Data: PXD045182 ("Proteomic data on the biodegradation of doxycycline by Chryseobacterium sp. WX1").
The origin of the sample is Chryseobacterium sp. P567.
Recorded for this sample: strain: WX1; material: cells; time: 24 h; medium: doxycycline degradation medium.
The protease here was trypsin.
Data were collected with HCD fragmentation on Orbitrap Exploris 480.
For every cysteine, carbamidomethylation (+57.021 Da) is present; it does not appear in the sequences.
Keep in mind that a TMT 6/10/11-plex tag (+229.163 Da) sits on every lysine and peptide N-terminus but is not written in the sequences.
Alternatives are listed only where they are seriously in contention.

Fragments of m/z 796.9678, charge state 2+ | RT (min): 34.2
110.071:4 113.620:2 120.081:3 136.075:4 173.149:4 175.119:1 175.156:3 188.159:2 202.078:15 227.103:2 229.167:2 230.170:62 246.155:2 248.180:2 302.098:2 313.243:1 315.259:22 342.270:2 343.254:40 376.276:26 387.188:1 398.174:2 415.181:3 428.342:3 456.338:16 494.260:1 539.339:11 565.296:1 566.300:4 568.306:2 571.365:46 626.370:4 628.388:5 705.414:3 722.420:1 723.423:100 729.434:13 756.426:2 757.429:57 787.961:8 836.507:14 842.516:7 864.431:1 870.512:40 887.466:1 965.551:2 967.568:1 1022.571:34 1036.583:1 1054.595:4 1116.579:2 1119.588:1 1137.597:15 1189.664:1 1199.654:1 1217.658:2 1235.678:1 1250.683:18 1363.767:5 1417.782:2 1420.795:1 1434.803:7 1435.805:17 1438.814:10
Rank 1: IIN[Deamidated]GEIPSYK - 99%
Calculated monoisotopic mass: 1591.9227 Da | Matched intensity: 84% | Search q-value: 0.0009 | Residues whose order the peaks leave open: none
What each peak is:
ion	m/z
imm. Y	136.075
cleaved tag	230.170
internal-N[Deamidated]GE	302.098
a1	315.259
b1	343.254
y1	376.276
internal-IN[Deamidated]GE	415.181
a2	428.342
b2	456.338
y2	539.339
b3	571.365
y3	626.370
b4	628.388
y4-H2O	705.414
y4	723.423
a5	729.434
b5	757.429
parent-H2O^2	787.961
y5	836.507
a6	842.516
b6	870.512
y6	965.551
b7	967.568
y7	1022.571
b8-H2O	1036.583
b8	1054.595
y8-H2O	1119.588
y8	1137.597
a9	1189.664
b9-H2O	1199.654
b9	1217.658
y9	1250.683